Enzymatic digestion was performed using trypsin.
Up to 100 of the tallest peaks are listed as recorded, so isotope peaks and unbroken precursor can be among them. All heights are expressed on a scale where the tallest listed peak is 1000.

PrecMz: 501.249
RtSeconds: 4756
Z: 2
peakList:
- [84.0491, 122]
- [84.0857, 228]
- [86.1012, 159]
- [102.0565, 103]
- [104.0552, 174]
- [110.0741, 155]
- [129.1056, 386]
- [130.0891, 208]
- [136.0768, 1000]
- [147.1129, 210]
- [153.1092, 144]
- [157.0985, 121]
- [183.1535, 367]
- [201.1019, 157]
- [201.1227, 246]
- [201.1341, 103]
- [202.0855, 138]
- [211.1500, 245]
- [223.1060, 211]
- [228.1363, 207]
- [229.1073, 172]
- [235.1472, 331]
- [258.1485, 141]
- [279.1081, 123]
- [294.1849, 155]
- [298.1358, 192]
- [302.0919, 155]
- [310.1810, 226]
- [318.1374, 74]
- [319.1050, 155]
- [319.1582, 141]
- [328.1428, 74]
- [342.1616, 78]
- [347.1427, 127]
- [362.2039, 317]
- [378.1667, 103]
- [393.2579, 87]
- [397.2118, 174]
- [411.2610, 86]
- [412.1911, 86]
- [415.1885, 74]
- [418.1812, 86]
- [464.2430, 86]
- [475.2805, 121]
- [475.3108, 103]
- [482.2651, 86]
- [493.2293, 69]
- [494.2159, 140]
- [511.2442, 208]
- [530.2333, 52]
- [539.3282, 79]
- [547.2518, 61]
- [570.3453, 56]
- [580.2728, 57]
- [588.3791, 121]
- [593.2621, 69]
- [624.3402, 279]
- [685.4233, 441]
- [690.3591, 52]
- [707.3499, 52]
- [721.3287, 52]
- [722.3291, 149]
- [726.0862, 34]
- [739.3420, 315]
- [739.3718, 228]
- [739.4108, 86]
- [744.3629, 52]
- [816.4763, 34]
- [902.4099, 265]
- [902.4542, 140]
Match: VYDLNSYK
Match confidence: very strong
Modified residues: none
Molecular formula: C46H68N10O15
Observed mass: 1000.483 Da
Assigned peaks:
| m/z | ion |
|---|---|
| 147.11 | y1 |
| 310.18 | y2 |
| 397.21 | y3 |
| 511.24 | y4 |
| 624.34 | y5 |
| 739.37 | y6 |
| 902.41 | y7 |
| 378.17 | b3 |
| 130.09 | y1-NH3 |
| 494.22 | y4-NH3 |
| 722.33 | y6-NH3 |
| 235.15 | a2 |
| 136.08 | Y immonium |